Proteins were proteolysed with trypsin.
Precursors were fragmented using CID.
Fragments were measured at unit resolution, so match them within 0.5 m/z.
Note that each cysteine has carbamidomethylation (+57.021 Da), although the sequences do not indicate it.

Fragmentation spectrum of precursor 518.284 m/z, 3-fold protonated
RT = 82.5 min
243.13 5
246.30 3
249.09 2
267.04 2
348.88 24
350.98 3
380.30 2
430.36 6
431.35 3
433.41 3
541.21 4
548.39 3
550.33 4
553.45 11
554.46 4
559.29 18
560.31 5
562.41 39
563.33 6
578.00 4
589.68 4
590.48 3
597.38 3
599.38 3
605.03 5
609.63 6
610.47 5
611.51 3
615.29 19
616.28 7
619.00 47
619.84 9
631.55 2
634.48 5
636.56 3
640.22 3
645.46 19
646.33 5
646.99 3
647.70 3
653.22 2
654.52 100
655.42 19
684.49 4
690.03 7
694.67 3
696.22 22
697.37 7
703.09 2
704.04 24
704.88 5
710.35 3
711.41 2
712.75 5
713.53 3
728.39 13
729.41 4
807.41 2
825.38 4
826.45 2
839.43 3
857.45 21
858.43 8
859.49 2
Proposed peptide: ERISELEHELAVK - 99%
Modifications: none; Chemical formula: C67H113N19O23; Theoretical neutral mass: 1551.8257 Da; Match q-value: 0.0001; Order taken from the database: E1-E5
Labelled peaks: 654.52: b(11)(2+) | 619.00: b(10)(2+) | 562.41: b(9)(2+) | 348.88: y(6)(2+) | 704.04: b(12)(2+) | 857.45: b(7) | 645.46: b(11)-H2O(2+) | 615.29: b(5) | 559.29: y(5) | 728.39: b(6) | 553.45: b(9)-H2O(2+) | 858.43: b(7) isotope | 616.28: b(5) isotope | 430.36: y(4) | 560.31: y(5) isotope | 825.38: y(7) | 729.41: b(6) isotope | 839.43: b(7)-H2O | 826.45: y(7) isotope